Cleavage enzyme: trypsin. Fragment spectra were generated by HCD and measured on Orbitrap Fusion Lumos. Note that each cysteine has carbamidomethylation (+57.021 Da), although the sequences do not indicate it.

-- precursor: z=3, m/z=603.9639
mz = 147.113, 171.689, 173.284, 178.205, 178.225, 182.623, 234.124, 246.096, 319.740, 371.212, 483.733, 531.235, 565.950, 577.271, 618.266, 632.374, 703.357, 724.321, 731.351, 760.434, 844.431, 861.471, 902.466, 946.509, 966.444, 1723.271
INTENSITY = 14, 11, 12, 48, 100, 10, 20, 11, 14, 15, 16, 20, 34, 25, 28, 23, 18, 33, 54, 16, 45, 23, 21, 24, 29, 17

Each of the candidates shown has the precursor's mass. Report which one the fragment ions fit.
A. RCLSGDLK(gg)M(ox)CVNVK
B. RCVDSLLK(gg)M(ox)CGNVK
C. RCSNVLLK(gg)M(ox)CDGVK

B
b and y ions matched: 1 for A, 9 for B and 1 for C.

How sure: near certain, 99%
Ion assignments: 147.113 y1 +K; 577.271 y5; 724.321 y6 +M(ox); 966.444 y7 +K(gg); 483.733 y7²⁺; 531.235 b4; 618.266 b5 +S; 731.351 b6 +L; 844.431 b7 +L; 703.357 a6